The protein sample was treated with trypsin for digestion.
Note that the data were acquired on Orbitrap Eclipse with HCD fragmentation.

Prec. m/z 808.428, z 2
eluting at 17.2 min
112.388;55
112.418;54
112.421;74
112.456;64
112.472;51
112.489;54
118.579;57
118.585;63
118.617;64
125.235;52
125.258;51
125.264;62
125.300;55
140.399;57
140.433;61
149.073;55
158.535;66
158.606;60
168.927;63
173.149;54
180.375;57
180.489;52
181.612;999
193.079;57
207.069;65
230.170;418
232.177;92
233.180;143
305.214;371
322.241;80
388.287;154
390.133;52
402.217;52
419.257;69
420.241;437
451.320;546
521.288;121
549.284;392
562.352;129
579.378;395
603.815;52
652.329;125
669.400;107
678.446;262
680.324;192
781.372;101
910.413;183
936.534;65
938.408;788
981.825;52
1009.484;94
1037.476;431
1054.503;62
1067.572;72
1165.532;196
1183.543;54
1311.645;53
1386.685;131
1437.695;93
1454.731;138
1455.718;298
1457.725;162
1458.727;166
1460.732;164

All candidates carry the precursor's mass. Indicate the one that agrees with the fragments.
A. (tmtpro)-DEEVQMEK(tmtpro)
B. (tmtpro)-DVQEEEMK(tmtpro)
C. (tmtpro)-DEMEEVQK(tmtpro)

Answer: C
Matches among the b and y ions: 5 for A, 4 for B and 11 for C.

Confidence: 99%
Fragment annotation: b5 = 938.408, y1 = 451.320, b1 = 420.241, b6 = 1037.476, y2 = 579.378, b2 = 549.284, cleaved tag = 305.214, y3 = 678.446, b7 = 1165.532, b3 = 680.324, a5 = 910.413, y2-NH3 = 562.352, a3 = 652.329, a2 = 521.288, a6 = 1009.484, y6 = 1067.572, y5 = 936.534, int. EME = 390.133